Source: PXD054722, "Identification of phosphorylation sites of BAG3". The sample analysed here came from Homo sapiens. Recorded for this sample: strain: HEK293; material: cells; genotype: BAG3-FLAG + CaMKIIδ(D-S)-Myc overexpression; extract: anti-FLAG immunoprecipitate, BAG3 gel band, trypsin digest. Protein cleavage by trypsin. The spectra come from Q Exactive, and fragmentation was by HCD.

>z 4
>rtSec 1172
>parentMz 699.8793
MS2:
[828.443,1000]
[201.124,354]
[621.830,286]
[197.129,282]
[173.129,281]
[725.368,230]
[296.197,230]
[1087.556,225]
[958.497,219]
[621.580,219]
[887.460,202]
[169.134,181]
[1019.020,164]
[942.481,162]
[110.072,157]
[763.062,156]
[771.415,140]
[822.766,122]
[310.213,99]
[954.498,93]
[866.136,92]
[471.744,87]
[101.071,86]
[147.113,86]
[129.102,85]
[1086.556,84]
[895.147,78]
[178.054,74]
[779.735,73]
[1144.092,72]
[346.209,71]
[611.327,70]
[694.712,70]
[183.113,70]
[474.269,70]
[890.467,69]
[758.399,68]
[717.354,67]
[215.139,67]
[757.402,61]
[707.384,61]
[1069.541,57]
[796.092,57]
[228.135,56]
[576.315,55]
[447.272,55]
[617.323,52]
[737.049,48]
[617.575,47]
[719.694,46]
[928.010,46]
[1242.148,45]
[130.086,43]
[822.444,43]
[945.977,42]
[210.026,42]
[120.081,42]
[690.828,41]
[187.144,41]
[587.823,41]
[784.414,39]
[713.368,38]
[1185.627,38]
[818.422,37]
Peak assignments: 828.443 = y22+++, 201.124 = b2+, 621.830 = y22++++ M+1, 197.129 = PV internal, 173.129 = a2+, 725.368 = y19+++, 296.197 = b3-H2O+, 1087.556 = y19++, 621.580 = y22++++, 169.134 = PV-CO internal, 1019.020 = y18++, 942.481 = y8+, 110.072 = immonium H, 763.062 = y20+++, 310.213 = IPV internal, 954.498 = y17++, 866.136 = y23+++, 471.744 = y8++, 101.071 = immonium Q, 147.113 = y1+, 129.102 = y1-H2O+, 895.147 = y24+++, 1144.092 = y20++, 346.209 = y3+, 611.327 = y5+, 183.113 = b2-H2O+, 474.269 = y4+, 890.467 = y16++, 758.399 = y6+, 796.092 = y21+++, 576.315 = PVIHE internal, 447.272 = PVIH internal, 928.010 = b17++, 1242.148 = y22++, 130.086 = y1-NH3+, 945.977 = y17-NH3++, 120.081 = immonium F
Possible sequences:
* ISIPVIHEQNVTRPAAQPSFHQAQK (99%)
Molecular formula: C124H198N38O36
Monoisotopic mass: 2795.4831 Da
Mass error: +1.8 ppm
Intensity explained: 74%
Protein match: BAG family molecular chaperone regulator 3 (BAG3, O95817)
Protein positions: 206-230
Protein's organism: Homo sapiens
Measured neutral mass: 2795.488 Da
Termini: one end was not made by the enzyme